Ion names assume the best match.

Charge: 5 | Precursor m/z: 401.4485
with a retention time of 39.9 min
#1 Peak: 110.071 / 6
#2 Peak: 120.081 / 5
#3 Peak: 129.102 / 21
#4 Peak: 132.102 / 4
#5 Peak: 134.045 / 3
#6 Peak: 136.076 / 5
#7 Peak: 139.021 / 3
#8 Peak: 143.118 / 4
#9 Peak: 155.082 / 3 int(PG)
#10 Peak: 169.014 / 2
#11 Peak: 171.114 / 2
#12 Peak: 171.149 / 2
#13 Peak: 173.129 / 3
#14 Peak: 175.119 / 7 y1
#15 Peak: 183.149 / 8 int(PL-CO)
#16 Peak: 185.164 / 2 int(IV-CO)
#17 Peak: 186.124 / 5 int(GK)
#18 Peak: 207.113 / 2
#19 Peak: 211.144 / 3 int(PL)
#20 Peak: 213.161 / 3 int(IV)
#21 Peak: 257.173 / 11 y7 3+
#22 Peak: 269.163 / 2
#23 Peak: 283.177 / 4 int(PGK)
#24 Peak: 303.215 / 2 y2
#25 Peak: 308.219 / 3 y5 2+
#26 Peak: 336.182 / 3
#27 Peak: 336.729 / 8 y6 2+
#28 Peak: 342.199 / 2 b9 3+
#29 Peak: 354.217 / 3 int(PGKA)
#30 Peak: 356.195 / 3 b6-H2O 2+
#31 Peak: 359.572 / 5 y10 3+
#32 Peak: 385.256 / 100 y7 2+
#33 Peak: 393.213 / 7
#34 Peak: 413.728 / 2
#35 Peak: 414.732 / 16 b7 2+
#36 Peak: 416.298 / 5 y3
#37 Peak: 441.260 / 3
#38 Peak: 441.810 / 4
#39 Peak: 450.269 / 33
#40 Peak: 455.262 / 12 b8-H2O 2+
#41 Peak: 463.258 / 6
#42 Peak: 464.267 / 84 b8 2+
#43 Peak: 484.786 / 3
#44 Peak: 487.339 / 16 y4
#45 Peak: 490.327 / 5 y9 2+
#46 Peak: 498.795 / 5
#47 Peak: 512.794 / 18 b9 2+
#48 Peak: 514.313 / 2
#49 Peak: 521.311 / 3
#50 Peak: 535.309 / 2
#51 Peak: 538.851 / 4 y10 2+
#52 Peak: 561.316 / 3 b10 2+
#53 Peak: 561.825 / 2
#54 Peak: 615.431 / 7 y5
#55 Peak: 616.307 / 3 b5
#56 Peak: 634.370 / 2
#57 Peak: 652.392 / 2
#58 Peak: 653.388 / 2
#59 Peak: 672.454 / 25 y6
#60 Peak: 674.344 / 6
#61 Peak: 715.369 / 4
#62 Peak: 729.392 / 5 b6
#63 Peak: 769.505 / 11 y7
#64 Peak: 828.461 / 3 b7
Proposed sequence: ERDSKIVVPPLPGKALKR (prob. 0.99)
PTMs: none
Share of listed intensity explained: 71%
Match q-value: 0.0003
From protein: Sorting nexin-12 (SNX12, Q9UMY4)
Residues: 83-100
Organism: Homo sapiens

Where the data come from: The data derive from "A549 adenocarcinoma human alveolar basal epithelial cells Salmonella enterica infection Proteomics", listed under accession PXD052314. The study covers Escherichia coli and Homo sapiens. Conditions of this sample: strain: A549; material: cells. The peptides under study were measured in the absence of a protease digestion step. Fragmentation: HCD; instrument: Orbitrap Exploris 480.